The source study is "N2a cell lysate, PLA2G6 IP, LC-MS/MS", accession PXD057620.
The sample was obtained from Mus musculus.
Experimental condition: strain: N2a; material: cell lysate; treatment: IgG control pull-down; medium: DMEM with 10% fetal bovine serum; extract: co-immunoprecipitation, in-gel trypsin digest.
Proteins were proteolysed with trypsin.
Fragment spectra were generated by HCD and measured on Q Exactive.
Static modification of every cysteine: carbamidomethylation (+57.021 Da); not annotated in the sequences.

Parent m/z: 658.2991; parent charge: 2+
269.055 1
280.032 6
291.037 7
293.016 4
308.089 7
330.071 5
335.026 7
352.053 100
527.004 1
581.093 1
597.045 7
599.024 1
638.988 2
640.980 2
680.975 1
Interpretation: NAEQFKDQADK, carrying a sodium ion in place of a proton (+21.982 Da) at an undetermined site (toss-up)
Observed mass: 1314.584 Da
Interpreted peaks: no assignments